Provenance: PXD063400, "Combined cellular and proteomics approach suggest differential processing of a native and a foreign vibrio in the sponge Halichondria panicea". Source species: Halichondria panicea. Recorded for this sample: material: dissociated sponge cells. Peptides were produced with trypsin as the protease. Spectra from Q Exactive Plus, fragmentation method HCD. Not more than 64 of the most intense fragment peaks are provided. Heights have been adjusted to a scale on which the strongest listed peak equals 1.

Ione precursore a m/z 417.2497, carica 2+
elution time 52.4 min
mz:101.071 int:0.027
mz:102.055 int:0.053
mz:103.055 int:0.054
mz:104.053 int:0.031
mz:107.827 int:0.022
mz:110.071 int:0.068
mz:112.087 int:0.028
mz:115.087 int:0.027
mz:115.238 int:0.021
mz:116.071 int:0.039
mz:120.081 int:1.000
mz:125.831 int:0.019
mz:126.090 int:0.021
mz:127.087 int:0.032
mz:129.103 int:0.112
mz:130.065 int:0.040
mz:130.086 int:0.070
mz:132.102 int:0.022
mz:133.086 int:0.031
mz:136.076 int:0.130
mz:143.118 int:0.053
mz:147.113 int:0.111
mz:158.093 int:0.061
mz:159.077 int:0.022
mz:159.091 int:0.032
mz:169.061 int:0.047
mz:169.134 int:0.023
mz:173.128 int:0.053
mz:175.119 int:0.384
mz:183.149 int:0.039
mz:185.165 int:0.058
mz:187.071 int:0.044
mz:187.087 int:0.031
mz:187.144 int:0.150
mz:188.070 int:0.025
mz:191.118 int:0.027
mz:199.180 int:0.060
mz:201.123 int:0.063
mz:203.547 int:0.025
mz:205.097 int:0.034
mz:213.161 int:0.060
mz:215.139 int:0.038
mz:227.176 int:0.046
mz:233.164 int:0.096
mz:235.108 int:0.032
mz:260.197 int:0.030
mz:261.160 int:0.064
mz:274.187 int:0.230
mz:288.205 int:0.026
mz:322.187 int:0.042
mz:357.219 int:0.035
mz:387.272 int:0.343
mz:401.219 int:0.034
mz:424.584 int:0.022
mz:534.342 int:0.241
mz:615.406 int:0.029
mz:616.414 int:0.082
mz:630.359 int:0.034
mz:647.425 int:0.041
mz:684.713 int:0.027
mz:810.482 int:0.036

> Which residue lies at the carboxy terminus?
R, arginine.

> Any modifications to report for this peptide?
Nope.

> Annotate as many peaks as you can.
175.119 y(1); 274.187 y(2); 387.272 y(3); 534.342 y(4); 647.425 y(5); 187.071 b(2); 158.093 y(1)-17; 169.061 b(2)-18; 159.077 a(2); 185.165 int. LV-28; 213.161 int. LV; 233.164 int. IF-28; 261.160 int. IF; 112.087 imm(R-17); 120.081 imm(F)

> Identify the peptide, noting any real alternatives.
ADIFLVR
Assignment confidence: 0.95

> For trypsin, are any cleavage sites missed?
No missed sites.